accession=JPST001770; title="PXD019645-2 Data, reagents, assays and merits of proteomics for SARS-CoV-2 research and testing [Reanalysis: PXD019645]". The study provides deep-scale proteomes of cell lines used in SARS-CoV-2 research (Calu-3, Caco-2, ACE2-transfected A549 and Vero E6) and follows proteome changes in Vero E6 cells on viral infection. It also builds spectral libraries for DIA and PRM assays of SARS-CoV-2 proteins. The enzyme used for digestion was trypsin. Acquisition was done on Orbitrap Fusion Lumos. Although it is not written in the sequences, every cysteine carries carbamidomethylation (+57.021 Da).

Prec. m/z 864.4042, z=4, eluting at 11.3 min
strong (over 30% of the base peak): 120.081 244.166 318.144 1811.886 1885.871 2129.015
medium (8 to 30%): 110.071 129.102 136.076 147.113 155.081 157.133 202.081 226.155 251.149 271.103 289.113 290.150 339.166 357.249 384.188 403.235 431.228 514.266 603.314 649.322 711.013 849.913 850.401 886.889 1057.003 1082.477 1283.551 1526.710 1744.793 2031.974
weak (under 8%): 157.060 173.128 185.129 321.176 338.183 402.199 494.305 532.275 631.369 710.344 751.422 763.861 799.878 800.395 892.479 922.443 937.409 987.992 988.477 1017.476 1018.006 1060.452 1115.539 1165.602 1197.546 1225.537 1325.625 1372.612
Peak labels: 147.113 y1 +K, 244.166 y2 +P, 357.249 y3 +I, 494.305 y4 +H, 631.369 y5 +H, 892.479 y7 +NF, 1165.602 y10 +SSV, 1325.625 y11 +C, 1526.710 y13 +SN, 763.861 y13(2+), 849.913 y15(2+) +TA, 1811.886 y16 +L, 987.992 y17(2+) +Y, 2031.974 y18 +G, 2129.015 y19 +P, 710.344 y19(3+), 1115.539 y20(2+) +T, 922.443 y25(3+), 202.081 b2 +SN, 289.113 b3 +S, 402.199 b4 +I, 1225.537 b12, 129.102 y1-H2O, 226.155 y2-H2O, 271.103 b3-H2O, 384.188 b4-H2O, 1060.452 b11-H2O, 155.081 PG internal, 251.149 HI internal, 318.144 PGY internal, 431.228 PGYL internal, 532.275 PGYLT internal, 603.314 PGYLTA internal, 110.071 imm. H, 120.081 imm. F, 136.076 imm. Y
Putative peptide: SNSINSSSVDSFTPGYLTASNCSSVNFHHIPK
Confidence: secure, 99%
Could also be: none
PTMs: only the fixed ones; Formula: C148H224N42O52S; Calculated mass: 3453.5895 Da; Bond coverage: 19 of 31; Precursor neutral mass: 3453.588 Da; Residues the ladder does not order: S1-N2, N5-S7, S8-F12, T18-A19, S20-N21, S23-V25, N26-F27